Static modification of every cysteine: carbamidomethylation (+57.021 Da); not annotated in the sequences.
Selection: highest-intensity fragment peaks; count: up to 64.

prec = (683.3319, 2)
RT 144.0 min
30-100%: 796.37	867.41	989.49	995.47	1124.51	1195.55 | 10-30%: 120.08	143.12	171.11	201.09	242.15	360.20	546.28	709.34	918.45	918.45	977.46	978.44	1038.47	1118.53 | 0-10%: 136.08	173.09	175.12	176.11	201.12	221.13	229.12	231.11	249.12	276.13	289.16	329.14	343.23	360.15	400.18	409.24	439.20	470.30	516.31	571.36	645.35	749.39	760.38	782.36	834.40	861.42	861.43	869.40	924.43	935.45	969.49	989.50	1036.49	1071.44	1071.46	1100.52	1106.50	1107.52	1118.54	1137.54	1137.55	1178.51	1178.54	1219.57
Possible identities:
* AVAEQASYWANR (99%)
Molecular formula: C60H88N18O19
Monoisotopic mass: 1364.6473 Da
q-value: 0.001
Precursor neutral mass: 1364.649 Da
Marked peaks: 136.08 (immonium Y); 143.12 (a(2)); 171.11 (b(2)); 173.09 (internal AE-CO); 175.12 (y(1)); 201.09 (internal AE); 242.15 (b(3)); 289.16 (y(2)); 329.14 (internal AEQ); 360.20 (y(3)); 400.18 (internal AEQA); 546.28 (y(4)); 709.34 (y(5)); 796.37 (y(6)); 867.41 (y(7)); 977.46 (y(8)-H2O); 978.44 (y(8)-NH3); 995.47 (y(8)); 1106.50 (y(9)-H2O); 1124.51 (y(9)); 1178.51 (y(10)-NH3); 1195.55 (y(10))

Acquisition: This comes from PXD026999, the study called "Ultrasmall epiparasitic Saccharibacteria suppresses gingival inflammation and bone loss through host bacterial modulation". In terms of species, the sample is from Schaalia odontolytica. Sample conditions: material: cell wall; medium: brain heart infusion (BHI) broth; time: 24 h growth; extract: mutanolysin-released cell wall proteins. Protease used: trypsin. Instrument used: Orbitrap Fusion.